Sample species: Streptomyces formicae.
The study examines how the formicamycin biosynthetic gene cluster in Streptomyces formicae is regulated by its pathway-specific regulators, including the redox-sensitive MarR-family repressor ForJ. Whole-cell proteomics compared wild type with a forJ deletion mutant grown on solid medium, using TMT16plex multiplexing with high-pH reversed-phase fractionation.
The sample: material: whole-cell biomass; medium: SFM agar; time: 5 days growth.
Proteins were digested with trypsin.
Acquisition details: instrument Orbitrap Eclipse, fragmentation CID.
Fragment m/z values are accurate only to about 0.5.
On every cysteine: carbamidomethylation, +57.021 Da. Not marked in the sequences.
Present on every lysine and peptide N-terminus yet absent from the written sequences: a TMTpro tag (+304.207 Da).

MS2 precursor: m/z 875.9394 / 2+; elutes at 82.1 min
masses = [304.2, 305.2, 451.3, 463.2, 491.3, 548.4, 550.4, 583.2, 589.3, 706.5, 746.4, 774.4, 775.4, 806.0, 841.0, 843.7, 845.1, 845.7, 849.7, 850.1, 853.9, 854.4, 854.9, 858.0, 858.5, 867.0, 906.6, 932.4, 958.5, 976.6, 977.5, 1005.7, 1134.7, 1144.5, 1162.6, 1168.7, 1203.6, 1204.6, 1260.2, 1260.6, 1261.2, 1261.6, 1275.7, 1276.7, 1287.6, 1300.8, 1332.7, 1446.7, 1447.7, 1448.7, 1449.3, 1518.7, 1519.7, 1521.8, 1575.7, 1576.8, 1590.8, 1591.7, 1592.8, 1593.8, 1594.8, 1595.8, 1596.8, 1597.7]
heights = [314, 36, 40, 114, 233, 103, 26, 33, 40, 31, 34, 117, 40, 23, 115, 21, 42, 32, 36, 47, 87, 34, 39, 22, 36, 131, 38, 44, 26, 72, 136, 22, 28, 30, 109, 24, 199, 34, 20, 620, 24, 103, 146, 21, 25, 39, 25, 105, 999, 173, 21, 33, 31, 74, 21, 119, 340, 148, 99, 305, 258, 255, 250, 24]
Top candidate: WGPETTWLGDER [very strong, 99%]
PTMs: only the fixed ones | Molecular formula: C73[13C]7H116N18[15N]2O24 | Calculated monoisotopic mass: 1749.8647 Da | Error: -0.3 ppm | Matched intensity: 55% | Backbone bonds with an ion: 9 of 11 | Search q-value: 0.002 | Neutral mass: 1749.864 Da | Residues whose order the peaks leave open: P3-E4
Ions assigned: y2 at 304.2; a1 at 463.2; b1 at 491.3; b2 at 548.4; y5 at 589.3; a4 at 746.4; b4 at 774.4; precursor-H2O 2+ at 867.0; b6-H2O at 958.5; b6 at 976.6; y8 at 977.5; b7 at 1162.6; y10 at 1203.6; y10 isotope at 1204.6; y11 at 1260.6; b8 at 1275.7; b8 isotope at 1276.7; b9 at 1332.7; b10 at 1447.7; b10 isotope at 1448.7; b11 at 1576.8